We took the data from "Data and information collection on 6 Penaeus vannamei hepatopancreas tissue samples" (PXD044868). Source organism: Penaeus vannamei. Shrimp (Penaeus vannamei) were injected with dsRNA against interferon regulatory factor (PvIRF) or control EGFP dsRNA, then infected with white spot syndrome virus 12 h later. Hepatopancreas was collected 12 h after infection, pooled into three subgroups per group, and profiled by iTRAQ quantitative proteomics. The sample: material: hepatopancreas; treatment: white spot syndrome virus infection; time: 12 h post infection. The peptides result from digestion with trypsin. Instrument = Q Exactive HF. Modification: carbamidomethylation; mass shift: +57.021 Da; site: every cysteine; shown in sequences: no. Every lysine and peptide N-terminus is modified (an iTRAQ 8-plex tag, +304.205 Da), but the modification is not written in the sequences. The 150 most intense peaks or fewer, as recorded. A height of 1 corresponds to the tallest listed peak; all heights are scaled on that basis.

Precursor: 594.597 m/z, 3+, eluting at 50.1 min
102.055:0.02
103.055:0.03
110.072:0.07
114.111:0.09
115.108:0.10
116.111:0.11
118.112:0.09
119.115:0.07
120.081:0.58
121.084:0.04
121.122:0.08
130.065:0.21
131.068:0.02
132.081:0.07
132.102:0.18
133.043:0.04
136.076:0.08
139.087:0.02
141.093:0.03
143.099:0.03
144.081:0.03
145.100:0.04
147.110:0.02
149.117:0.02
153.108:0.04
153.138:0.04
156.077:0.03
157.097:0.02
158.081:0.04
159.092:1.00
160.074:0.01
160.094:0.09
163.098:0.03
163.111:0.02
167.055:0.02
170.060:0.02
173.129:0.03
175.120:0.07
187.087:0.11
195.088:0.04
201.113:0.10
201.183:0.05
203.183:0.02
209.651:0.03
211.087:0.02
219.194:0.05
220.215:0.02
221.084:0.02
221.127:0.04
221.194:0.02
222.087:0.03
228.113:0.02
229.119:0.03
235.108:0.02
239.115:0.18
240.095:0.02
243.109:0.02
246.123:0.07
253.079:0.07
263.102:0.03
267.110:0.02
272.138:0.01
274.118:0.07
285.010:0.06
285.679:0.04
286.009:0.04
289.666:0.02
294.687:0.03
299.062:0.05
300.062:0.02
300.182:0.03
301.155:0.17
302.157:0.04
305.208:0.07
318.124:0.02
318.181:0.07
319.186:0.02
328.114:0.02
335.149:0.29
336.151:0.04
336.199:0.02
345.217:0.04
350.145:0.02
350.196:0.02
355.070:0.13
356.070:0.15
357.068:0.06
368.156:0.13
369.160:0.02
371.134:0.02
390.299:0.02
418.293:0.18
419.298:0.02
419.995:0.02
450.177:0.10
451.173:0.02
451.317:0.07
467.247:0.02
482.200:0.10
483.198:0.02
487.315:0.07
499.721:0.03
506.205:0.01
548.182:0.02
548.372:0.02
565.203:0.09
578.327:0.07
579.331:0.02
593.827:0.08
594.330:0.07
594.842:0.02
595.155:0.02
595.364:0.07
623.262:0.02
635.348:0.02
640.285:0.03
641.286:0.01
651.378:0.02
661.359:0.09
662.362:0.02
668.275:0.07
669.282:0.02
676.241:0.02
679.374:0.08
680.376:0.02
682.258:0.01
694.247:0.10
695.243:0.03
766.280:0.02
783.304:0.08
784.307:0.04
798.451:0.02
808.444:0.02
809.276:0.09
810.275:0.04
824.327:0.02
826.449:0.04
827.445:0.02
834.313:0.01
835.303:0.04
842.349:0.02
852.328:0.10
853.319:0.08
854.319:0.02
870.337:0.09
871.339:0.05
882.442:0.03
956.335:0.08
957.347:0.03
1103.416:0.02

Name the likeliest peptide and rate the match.
LCTFFDEN[Deamidated]DCR [firm, 99%]

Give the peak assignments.
335.15 = y2+, 418.29 = b1+, 116.11 = reporter, 450.18 = y3+, 694.25 = y5+, 115.11 = reporter, 809.28 = y6+, 114.11 = reporter, 118.11 = reporter, 661.36 = b3-H2O+, 565.20 = y4+, 121.12 = reporter, 679.37 = b3+, 956.34 = y7+, 175.12 = y1+, 578.33 = b2+, 119.12 = reporter, 826.45 = b4+, 133.04 = C(cam) immonium, 336.15 = y2+ isotope, 810.28 = y6+ isotope, 102.06 = E immonium, 318.12 = y2-NH3+, 390.30 = a1+, 680.38 = b3+ isotope, 419.30 = b1+ isotope, 662.36 = b3-H2O+ isotope, 798.45 = a4+, 676.24 = y5-H2O+, 548.18 = y4-NH3+, 651.38 = a3+, 579.33 = b2+ isotope, 1103.42 = y8+